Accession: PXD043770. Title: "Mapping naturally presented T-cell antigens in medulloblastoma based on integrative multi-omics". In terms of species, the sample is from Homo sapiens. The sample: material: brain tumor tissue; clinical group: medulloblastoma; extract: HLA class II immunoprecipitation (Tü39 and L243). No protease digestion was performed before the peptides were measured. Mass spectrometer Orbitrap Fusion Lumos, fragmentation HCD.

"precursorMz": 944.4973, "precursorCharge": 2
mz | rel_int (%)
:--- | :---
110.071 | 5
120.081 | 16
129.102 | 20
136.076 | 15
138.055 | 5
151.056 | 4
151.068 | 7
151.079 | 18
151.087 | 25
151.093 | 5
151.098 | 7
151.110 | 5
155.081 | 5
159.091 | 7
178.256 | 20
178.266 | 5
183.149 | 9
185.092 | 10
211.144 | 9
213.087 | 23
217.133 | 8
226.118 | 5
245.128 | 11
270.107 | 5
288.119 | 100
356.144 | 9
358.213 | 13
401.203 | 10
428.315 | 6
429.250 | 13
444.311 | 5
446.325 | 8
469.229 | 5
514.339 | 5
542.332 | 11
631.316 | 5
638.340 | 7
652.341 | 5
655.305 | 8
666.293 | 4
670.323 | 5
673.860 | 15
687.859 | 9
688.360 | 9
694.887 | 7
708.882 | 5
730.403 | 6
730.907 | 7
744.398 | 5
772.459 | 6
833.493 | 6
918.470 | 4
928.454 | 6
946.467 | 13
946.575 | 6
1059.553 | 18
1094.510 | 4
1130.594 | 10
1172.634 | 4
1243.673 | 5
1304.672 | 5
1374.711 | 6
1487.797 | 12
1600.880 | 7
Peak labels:
m/z 288.119: y3
m/z 401.203: y4
m/z 211.144: b2
m/z 469.229: b4
m/z 655.305: b5
m/z 946.467: b7
m/z 1059.553: b8
m/z 652.341: b10(2+)
m/z 708.882: b11(2+)
m/z 1487.797: b12
m/z 744.398: b12(2+)
m/z 1600.880: b13
m/z 270.107: y3-18
m/z 928.454: b7-18
m/z 183.149: a2
m/z 918.470: a7
m/z 356.144: internal-PEE
m/z 358.213: internal-LPF
m/z 429.250: internal-PFLA
m/z 542.332: internal-PFLAL
m/z 670.323: internal-PEEWK
m/z 120.081: F immonium
m/z 136.076: Y immonium
m/z 159.091: W immonium
Matches:
* LPEEWKYLPFLALPDG: 0.99
Modified residues: none
Formula: C93H134N18O24
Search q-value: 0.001
Protein match: Late secretory pathway protein AVL9 homolog (AVL9, Q8NBF6)
Protein positions: 50-65
Species: Homo sapiens
Measured neutral mass: 1886.980 Da
Order not shown by the fragments: L1-P2, K6-Y7, P9-F10, P14-G16